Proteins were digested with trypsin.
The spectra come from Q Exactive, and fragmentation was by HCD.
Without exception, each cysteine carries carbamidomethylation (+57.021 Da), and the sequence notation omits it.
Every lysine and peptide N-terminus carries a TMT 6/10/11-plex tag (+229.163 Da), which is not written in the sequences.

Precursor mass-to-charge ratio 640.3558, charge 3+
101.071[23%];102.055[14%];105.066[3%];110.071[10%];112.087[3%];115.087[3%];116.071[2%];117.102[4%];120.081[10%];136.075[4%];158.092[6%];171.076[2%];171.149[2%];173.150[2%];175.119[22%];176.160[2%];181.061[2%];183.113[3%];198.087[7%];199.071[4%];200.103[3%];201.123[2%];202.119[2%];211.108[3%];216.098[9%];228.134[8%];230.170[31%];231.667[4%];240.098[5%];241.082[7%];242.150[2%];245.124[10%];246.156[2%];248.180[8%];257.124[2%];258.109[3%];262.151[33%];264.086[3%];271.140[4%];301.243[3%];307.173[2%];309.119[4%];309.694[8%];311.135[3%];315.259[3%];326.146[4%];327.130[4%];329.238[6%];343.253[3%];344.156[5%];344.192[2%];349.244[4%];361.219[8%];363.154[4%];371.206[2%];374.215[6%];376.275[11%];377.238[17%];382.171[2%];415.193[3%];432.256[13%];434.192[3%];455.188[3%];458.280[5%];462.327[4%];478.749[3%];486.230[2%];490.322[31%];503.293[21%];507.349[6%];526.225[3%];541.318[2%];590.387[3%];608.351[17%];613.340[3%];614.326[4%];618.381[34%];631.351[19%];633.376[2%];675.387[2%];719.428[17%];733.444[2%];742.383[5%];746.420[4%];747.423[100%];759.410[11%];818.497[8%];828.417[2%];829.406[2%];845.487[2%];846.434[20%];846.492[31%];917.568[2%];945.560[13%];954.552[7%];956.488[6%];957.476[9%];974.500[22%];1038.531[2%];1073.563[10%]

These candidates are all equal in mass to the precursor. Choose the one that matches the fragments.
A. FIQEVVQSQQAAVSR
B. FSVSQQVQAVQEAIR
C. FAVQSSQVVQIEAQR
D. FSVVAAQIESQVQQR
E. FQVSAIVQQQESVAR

A: FIQEVVQSQQAAVSR. For the b and y ions, the match counts are 16 for A, 2 for B, 3 for C, 3 for D and 4 for E.

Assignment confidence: firm
Fragment matches:
747.423 → b4
618.381 → b3
262.151 → y2
846.492 → b5
490.322 → b2
230.170 → whole tag
101.071 → imm(Q)
175.119 → y1
974.500 → y9
503.293 → y5
846.434 → y8
631.351 → y6
377.238 → b1
719.428 → a4
102.055 → imm(E)
945.560 → b6
432.256 → y4
759.410 → y7
120.081 → imm(F)
245.124 → y2-NH3
1073.563 → y10
216.098 → int(QS)
957.476 → y9-NH3
818.497 → a5
228.134 → int(VQ)
361.219 → y3
198.087 → int(QS-H2O)
956.488 → y9-H2O
158.092 → y1-NH3
344.156 → int(QSQ)
240.098 → int(QE-H2O)
742.383 → y7-NH3
614.326 → y6-NH3
462.327 → a2
349.244 → a1
271.140 → int(QAA)
326.146 → int(QSQ-H2O)
200.103 → int(QA)
112.087 → imm(R-NH3)
478.749 → y9-H2O++
590.387 → a3
258.109 → int(QE)
613.340 → y6-H2O
415.193 → int(SQQA)
344.192 → y3-NH3
371.206 → y7-H2O++
307.173 → y6-H2O++
917.568 → a6
257.124 → int(QQ)
242.150 → int(IQ)